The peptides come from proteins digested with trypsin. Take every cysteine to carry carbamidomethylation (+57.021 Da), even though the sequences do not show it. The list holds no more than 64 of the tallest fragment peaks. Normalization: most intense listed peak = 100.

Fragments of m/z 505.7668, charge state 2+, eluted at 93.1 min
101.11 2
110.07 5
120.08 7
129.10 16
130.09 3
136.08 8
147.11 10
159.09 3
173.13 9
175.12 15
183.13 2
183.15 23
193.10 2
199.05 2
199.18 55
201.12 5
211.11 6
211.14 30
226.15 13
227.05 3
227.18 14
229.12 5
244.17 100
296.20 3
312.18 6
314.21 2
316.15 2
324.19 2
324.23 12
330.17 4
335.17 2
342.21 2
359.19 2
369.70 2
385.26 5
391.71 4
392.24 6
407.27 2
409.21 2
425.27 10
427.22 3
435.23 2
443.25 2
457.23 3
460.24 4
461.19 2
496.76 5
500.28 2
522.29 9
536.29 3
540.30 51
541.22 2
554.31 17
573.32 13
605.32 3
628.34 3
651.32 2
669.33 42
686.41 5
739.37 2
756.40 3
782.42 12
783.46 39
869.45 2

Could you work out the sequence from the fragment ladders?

The 2+ precursor ion, m/z 505.7668, has neutral mass 1009.519 Da.

The y ions, taken from the C-terminus, build up from water plus a proton (19.018):
y1 175.12: +156.10 = R
y2 312.18: +137.06 = H
y3 425.27: +113.09 = L/I
y4 554.31: +129.04 = E
y5 669.33: +115.02 = D
y6 782.42: +113.09 = L/I
y7 869.45: +87.03 = S
Last y ion to whole peptide (MH+): 141.08 = L/I with the terminal +27.99

Series: b; read from: N-terminus; start: a proton (1.007):
b2 229.12: +228.11 = possibly D + L/I, or E + V, or M + P
b3 342.21: +113.09 = L/I
b4 457.23: +115.02 = D

matched_peptide = [Formyl]-LSLDELHR; calculated_mass = 1009.519 Da. The masses do not tell L from I, so that choice is not read from the ladders.

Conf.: 0.85
Matched peaks: {"110.07": "immonium H", "175.12": "y1", "201.12": "a2", "211.11": "b2-H2O", "229.12": "b2", "312.18": "y2", "314.21": "a3", "316.15": "SLD internal", "324.19": "b3-H2O", "335.17": "y5++", "342.21": "b3", "391.71": "y6++", "425.27": "y3", "435.23": "y7++", "457.23": "b4", "496.76": "p-H2O++", "536.29": "y4-H2O", "554.31": "y4", "651.32": "y5-H2O", "669.33": "y5", "782.42": "y6", "869.45": "y7"}